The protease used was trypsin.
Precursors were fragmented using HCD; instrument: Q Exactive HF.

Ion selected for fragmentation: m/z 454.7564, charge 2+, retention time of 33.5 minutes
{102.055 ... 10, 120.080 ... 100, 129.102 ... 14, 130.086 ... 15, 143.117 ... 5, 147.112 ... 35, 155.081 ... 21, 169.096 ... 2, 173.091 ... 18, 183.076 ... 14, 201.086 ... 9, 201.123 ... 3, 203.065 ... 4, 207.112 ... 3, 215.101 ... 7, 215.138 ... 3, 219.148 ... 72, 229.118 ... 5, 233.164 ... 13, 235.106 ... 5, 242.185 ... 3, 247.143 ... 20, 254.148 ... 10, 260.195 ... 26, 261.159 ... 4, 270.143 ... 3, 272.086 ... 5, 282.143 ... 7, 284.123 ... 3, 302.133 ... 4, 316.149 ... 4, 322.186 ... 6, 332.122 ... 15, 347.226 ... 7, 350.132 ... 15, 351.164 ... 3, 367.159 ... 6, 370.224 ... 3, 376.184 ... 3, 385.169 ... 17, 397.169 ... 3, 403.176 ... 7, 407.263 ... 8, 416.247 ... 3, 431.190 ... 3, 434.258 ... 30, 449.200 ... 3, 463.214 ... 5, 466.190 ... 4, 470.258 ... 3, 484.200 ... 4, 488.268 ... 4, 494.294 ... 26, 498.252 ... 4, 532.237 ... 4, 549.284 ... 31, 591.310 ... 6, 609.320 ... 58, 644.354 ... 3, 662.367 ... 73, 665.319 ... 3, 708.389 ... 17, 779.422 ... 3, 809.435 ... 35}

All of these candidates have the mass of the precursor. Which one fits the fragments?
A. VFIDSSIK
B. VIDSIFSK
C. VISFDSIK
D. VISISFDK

Answer: A

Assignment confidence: firm, 99%
Peak labels:
| m/z | ion |
|---|---|
| 120.080 | immonium F |
| 129.102 | y1-H2O+ |
| 130.086 | y1-NH3+ |
| 147.112 | y1+ |
| 201.123 | internal-SI |
| 203.065 | internal-DS |
| 219.148 | a2+ |
| 229.118 | internal-ID |
| 233.164 | internal-FI-CO |
| 242.185 | y2-H2O+ |
| 247.143 | b2+ |
| 260.195 | y2+ |
| 261.159 | internal-FI |
| 316.149 | internal-IDS |
| 347.226 | y3+ |
| 376.184 | internal-FID |
| 416.247 | y4-H2O+ |
| 434.258 | y4+ |
| 463.214 | internal-FIDS |
| 549.284 | y5+ |
| 644.354 | y6-H2O+ |
| 662.367 | y6+ |
| 809.435 | y7+ |